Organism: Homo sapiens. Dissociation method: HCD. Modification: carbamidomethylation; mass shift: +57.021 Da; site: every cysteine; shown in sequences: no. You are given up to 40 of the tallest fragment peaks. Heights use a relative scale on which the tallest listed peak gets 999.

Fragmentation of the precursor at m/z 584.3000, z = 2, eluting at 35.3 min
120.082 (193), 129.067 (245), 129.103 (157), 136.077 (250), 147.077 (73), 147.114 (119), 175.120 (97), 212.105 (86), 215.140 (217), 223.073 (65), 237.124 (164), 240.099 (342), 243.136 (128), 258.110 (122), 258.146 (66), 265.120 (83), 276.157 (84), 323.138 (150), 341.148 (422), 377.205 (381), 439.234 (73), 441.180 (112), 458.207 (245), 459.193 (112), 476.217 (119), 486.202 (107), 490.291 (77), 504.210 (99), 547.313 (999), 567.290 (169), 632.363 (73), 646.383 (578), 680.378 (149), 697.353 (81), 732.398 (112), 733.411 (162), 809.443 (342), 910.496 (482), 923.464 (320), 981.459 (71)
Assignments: y1 (147.11), y2 (276.16), y3 (377.21), y4 (490.29), y5 (547.31), y6 (646.38), y7 (809.44), y8 (910.50), b2 (258.11), y1-H2O (129.10), y2-H2O (258.15), b2-H2O (240.10), b3-H2O (341.15), b4-H2O (504.21), IT internal (215.14), TY-CO internal (237.12), TY internal (265.12), immonium Y (136.08)
Rank 1: EQTYVGITEK
Reliability: high, 99%
PTMs: none | Formula: C51H82N12O19 | Precursor error: +3.0 ppm | Explained intensity: 63% | Bond coverage: 8 of 9 | Source protein: U5 small nuclear ribonucleoprotein 200 kDa helicase (SNRNP200, O75643) | Precursor neutral mass: 1166.585 Da